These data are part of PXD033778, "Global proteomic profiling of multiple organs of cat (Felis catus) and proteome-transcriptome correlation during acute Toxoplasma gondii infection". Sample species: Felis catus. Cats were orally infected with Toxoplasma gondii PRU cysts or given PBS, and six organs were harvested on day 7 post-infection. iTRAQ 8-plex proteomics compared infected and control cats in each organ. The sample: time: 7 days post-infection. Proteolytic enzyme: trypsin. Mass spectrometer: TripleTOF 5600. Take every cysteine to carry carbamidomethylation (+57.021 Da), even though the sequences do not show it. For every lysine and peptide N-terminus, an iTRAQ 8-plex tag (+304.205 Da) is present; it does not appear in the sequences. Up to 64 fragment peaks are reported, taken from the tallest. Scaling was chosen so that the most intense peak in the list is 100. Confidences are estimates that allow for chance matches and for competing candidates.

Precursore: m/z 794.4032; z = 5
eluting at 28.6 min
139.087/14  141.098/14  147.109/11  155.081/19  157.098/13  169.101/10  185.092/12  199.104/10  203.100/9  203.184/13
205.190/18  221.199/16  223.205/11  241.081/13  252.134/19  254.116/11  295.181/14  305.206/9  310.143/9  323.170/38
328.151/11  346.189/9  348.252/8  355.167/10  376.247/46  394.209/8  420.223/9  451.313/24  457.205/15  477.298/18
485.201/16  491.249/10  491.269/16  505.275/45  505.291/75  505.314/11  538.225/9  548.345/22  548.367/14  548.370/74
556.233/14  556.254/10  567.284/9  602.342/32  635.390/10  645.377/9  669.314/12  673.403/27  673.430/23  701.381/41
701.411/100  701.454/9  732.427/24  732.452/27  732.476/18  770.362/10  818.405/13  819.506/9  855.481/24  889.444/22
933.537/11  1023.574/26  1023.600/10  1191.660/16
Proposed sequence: AEPVPGPAPAPTEAPGGSGEALTSTTEEEGGSPSPK
Assignment confidence: highly likely
Runners-up: none
PTMs: only the fixed ones; Precursor error: +0.0 ppm; Bond coverage: 12 of 35; Protein: Myosin binding protein C3 (MYBPC3, A0ABI7YZK1); Species: Felis catus
Matched peaks: 252.134 -> internal-PGP, 323.170 -> internal-PGPA, 328.151 -> internal-PTE, 348.252 -> a1, 376.247 -> b1, 420.223 -> internal-PGPAP, 451.313 -> y1, 477.298 -> a2, 505.291 -> b2, 548.370 -> y2, 602.342 -> b3, 635.390 -> y3, 701.411 -> b4, 732.452 -> y4, 855.481 -> b6, 933.537 -> y7, 1023.574 -> b8, 1191.660 -> b10